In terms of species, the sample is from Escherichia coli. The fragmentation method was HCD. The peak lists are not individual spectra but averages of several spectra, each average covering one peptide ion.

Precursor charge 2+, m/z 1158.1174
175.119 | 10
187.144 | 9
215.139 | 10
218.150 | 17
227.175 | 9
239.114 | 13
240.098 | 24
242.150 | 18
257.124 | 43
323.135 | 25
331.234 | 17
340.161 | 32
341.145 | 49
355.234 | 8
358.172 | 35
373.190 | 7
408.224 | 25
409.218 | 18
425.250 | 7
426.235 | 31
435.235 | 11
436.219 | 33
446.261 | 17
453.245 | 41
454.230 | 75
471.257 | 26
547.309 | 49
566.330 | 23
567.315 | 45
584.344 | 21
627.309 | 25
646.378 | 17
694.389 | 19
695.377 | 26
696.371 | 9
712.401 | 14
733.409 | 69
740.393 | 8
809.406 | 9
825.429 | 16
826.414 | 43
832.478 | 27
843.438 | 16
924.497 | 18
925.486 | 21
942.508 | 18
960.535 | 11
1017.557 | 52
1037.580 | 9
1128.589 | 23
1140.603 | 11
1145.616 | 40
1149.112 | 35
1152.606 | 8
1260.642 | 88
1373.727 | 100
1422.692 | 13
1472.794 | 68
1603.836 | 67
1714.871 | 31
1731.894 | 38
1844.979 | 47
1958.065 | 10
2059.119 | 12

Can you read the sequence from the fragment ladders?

Given a precursor m/z of 1158.1174 and a charge of 2+, the neutral mass equals 2314.220 Da.

Stepping through the y ions from the C-terminus, beginning from water plus a proton (19.018):
y2 218.150: +199.132 = a gap that may be A + K (this step gives no order)
y3 331.234: +113.084 = L/I
y4 446.261: +115.027 = D
y5 547.309: +101.048 = T
y6 646.378: +99.069 = V
y7 733.409: +87.031 = S
y8 832.478: +99.069 = V
y9 960.535: +128.057 = Q
y10 1017.557: +57.022 = G
y11 1145.616: +128.059 = Q
y12 1260.642: +115.026 = D
y13 1373.727: +113.085 = L/I
y14 1472.794: +99.067 = V
y15 1603.836: +131.042 = M
y16 1731.894: +128.058 = Q
y17 1844.979: +113.085 = L/I
y18 1958.065: +113.086 = L/I
y19 2059.119: +101.054 = T
Last y -> MH+ (whole peptide): 256.11 = perhaps Q + Q

b ladder as read from the N-terminus, with a proton (1.007) as the base:
b2 257.124: +256.117 = perhaps Q + Q
b3 358.172: +101.048 = T
b4 471.257: +113.085 = L/I
b5 584.344: +113.087 = L/I
b6 712.401: +128.057 = Q
b7 843.438: +131.037 = M
b8 942.508: +99.070 = V

These steps get as far as [256.117 Da]TLLQMVLDQGQVSVTDL[199.132 Da], leaving the gaps open. Read L as L or I.

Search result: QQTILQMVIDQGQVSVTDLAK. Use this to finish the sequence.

The gap of 256.117 is QQ, calculated 256.117.
The gap of 199.132 is AK, calculated 199.132.
The whole peptide comes to 2314.220 Da, against 2314.220 measured.

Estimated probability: 0.99
Peaks accounted for: internal TI-CO = 187.144, internal TI = 215.139, y2 = 218.150, internal IL = 227.175, b2-H2O = 239.114, b2-NH3 = 240.098, internal LQ = 242.150, b2 = 257.124, y3 = 331.234, b3-H2O = 340.161, b3-NH3 = 341.145, internal ILQ = 355.234, b3 = 358.172, internal LQM = 373.190, y4 = 446.261, b4-H2O = 453.245, b4-NH3 = 454.230, b4 = 471.257, y5 = 547.309, b5-H2O = 566.330, b5-NH3 = 567.315, b5 = 584.344, y6 = 646.378, b6-H2O = 694.389, b6-NH3 = 695.377, b6-NH3+i = 696.371, b6 = 712.401, y7 = 733.409, b7-H2O = 825.429, b7-NH3 = 826.414, y8 = 832.478, b7 = 843.438, b8-H2O = 924.497, b8-NH3 = 925.486, b8 = 942.508, y9 = 960.535, y10 = 1017.557, b9-H2O = 1037.580, y11-NH3 = 1128.589, y11 = 1145.616, p-H2O²⁺ = 1149.112, b10-H2O = 1152.606, y12 = 1260.642, y13 = 1373.727, y14 = 1472.794, y15 = 1603.836, y16-NH3 = 1714.871, y16 = 1731.894, y17 = 1844.979, y18 = 1958.065, y19 = 2059.119